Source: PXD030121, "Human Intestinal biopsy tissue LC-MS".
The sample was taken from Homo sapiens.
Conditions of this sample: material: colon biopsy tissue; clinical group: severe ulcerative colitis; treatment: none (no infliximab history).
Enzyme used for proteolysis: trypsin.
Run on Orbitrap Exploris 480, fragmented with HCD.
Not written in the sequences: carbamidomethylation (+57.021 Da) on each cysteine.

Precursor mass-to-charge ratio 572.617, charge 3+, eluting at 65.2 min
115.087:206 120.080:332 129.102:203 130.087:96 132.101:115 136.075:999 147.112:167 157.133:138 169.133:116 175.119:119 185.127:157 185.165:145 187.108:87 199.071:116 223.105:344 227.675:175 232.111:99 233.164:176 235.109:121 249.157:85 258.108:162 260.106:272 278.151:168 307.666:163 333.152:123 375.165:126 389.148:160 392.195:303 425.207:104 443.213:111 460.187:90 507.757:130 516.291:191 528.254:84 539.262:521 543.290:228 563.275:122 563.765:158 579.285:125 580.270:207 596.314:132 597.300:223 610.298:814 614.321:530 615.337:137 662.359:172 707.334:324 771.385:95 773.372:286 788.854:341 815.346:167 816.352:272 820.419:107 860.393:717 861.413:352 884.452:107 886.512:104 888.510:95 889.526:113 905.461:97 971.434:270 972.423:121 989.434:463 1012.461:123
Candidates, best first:
1. VSAK[Carbamyl]NALESYAFNMK, 85%
PTMs: carbamylation on K4 | Elemental formula: C75H118N20O24S | Calculated monoisotopic mass: 1714.8349 Da | Intensity explained: 55% | Order not fixed by the main ion series: V1-S2, A3-N5
Explained peaks: 120.080 = imm F | 129.102 = y1-H2O | 130.087 = y1-NH3 | 136.075 = imm Y | 147.112 = y1 | 157.133 = AL-CO internal | 185.127 = AL internal | 187.108 = b2 | 235.109 = YA internal | 278.151 = y2 | 307.666 = b6^2+ | 333.152 = AFN internal | 375.165 = y3-NH3 | 392.195 = y3 | 539.262 = y4 | 543.290 = b5 | 596.314 = b6-H2O | 597.300 = b6-NH3 | 610.298 = y5 | 614.321 = b6 | 773.372 = y6 | 860.393 = y7 | 971.434 = y8-H2O | 972.423 = y8-NH3 | 989.434 = y8